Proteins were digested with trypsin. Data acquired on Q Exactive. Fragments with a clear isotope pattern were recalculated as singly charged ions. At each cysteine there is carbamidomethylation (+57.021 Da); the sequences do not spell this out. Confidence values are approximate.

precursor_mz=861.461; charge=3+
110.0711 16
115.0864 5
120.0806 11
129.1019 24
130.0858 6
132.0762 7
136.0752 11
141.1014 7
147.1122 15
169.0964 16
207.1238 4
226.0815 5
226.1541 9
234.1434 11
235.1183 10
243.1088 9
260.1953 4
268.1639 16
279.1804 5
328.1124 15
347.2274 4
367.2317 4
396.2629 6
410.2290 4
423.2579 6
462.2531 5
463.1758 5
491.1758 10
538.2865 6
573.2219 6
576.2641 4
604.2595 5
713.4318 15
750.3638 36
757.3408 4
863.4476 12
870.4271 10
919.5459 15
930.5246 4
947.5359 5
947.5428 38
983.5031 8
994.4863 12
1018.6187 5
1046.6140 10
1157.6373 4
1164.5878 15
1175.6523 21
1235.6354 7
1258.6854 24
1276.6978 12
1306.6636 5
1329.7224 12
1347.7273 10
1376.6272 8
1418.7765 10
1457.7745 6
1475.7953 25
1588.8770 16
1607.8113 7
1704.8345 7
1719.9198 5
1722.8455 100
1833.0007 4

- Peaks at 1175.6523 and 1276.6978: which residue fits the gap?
  Peak-to-peak difference 101.0455; matches threonine (T), residue mass 101.0477.

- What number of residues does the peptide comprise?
  24 amino acid residues.

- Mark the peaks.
  y(1) +K = 147.1122, y(2) +I = 260.1953, y(3) +Y = 423.2579, y(4) +D = 538.2865, y(6) +PD = 750.3638, y(7) +L = 863.4476, y(8) +M = 994.4863, y(10) +GL = 1164.5878, y(11) +A = 1235.6354, y(12) +A = 1306.6636, b(2) +KP = 226.1541, b(4) +AV = 396.2629, b(7) +VFA = 713.4318, b(9) +PH = 947.5428, b(10) +V = 1046.6140, b(11) +E = 1175.6523, b(12) +T = 1276.6978, b(13) +A = 1347.7273, b(14) +A = 1418.7765, b(15) +G = 1475.7953, b(16) +L = 1588.8770, b(17) +M = 1719.9198, b(18) +L = 1833.0007, y(1)-H2O = 129.1019, y(1)-NH3 = 130.0858, b(3)-H2O = 279.1804, b(9)-NH3 = 930.5246, b(11)-H2O = 1157.6373, b(12)-H2O = 1258.6854, b(13)-H2O = 1329.7224, b(15)-H2O = 1457.7745, a(9) = 919.5459, a(10) = 1018.6187, int(PA-CO) = 141.1014, int(PA) = 169.0964, int(PH-CO) = 207.1238, int(PH) = 235.1183, int(PAV) = 268.1639, int(PDD) = 328.1124, int(PAVV) = 367.2317, int(PDDY) = 491.1758, int(PDDYI) = 604.2595, imm. H = 110.0711, imm. F = 120.0806, imm. Y = 136.0752

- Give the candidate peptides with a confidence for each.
  KPAVVFAPHVETAAGLMLPDDYIK (99%)

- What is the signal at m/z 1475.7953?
  The peak at m/z 1475.7953 is the ion b(15), which here means the first 15 residues (KPAVVFAPHVETAAG), charge 1+.

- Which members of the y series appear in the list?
  y1, y2, y3, y4, y6, y7, y8, y10, y11 and y12.

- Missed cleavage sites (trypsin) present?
  It has none.

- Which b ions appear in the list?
  b2, b4, b7, b9, b10, b11, b12, b13, b14, b15, b16, b17 and b18.